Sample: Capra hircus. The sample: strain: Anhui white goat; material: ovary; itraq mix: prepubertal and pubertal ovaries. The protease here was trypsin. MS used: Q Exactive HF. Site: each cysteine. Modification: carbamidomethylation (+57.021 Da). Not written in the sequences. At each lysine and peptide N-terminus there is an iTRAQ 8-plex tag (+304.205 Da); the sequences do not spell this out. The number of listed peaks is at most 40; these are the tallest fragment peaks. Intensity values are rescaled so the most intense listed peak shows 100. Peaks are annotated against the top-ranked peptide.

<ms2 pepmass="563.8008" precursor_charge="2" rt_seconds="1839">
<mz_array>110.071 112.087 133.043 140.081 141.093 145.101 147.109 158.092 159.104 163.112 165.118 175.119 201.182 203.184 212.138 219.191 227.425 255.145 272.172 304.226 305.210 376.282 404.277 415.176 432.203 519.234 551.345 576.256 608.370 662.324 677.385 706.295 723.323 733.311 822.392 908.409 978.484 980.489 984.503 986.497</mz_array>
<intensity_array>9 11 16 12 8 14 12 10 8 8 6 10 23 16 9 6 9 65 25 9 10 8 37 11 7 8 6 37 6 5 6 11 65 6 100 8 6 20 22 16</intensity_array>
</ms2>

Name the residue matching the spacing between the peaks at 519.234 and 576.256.
That is a gap of 57.022, so it matches glycine (G) (residue mass 57.021).

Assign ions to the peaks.
- 112.087: Imm-R-NH3
- 133.043: Imm-C(cam)
- 158.092: y1-NH3
- 175.119: y1
- 255.145: y2-NH3
- 272.172: y2
- 305.210: whole tag
- 376.282: a1
- 404.277: b1
- 415.176: y3-NH3
- 432.203: y3
- 519.234: y4
- 551.345: b2
- 576.256: y5
- 608.370: b3
- 677.385: b4-H2O
- 706.295: y6-NH3
- 723.323: y6

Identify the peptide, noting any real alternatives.
VFGSCPR (very high, 99%)

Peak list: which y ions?
y1, y2, y3, y4, y5 and y6.

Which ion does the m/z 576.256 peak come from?
That peak, m/z 576.256, is y5: the last 5 residues (GSCPR), charge 1+.

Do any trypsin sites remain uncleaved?
No.

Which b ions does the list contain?
b1, b2 and b3.